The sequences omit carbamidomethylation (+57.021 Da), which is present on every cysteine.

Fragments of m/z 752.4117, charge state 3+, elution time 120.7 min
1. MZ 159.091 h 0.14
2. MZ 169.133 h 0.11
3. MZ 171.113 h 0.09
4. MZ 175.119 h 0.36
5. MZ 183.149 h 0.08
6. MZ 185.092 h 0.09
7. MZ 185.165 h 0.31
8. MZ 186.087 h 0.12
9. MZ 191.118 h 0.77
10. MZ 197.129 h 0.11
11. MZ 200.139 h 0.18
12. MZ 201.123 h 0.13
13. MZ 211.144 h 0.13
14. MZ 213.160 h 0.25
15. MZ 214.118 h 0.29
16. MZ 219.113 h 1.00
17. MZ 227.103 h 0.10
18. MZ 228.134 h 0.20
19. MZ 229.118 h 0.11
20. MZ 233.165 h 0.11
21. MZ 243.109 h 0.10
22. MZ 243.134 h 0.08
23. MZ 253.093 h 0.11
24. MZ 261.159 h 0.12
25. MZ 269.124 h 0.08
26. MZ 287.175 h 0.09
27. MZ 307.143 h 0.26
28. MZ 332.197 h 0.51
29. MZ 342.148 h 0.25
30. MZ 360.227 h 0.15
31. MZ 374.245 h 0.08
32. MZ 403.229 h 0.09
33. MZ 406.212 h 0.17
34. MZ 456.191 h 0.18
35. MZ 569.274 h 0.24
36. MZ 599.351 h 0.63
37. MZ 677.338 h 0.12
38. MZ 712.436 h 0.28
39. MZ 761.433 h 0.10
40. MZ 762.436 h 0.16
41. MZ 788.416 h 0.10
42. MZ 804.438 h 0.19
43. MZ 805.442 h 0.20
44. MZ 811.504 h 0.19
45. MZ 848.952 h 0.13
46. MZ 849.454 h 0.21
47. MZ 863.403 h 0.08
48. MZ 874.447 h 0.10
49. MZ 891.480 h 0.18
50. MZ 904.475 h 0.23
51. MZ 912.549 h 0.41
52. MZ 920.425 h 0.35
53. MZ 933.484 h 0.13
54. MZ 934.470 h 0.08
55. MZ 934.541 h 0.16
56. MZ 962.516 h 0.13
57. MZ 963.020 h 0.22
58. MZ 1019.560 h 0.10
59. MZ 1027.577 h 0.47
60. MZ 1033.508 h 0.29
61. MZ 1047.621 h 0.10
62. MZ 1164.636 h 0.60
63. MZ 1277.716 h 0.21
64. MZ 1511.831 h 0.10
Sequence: AFIVQNASFLHDTVLPVVER
Reliability: very high, 99%
Also possible: none in contention
PTMs: none
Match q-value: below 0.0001
Source protein: Exocyst complex component 8 (exoc8, A0A8C4E227)
Residues: 633-652
Protein's organism: Dicentrarchus labrax
Measured neutral mass: 2254.213 Da
Residues the ladder does not order: A1-F2, V4-Q5, N6-A7, S8-F9, P16-V17, V18-E19
Marked peaks:
internal PV-CO 169.13
y1 175.12
internal LP-CO 183.15
internal IV-CO 185.17
internal NA 186.09
a2 191.12
internal PV 197.13
internal VQ-CO 200.14
internal TV 201.12
internal LP 211.14
internal IV 213.16
b2 219.11
internal VQ 228.13
internal VE 229.12
internal FI-CO 233.17
internal QN 243.11
internal HD 253.09
internal FI 261.16
b3 332.20
internal FIV 360.23
y3 403.23
y5 599.35
y6 712.44
y7 811.50
y15++ 848.95
y15++ 13C 849.45
y16-NH3++ 904.48
y8 912.55
y17++ 962.52
y17++ 13C 963.02
y9 1027.58
y10 1164.64
y11 1277.72
y13 1511.83

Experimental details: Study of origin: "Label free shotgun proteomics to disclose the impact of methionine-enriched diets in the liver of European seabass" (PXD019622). Organism: Dicentrarchus labrax. Experimental condition: material: liver; time: 85 days of feeding. The enzyme used for digestion was trypsin. Analysis was carried out on Q Exactive.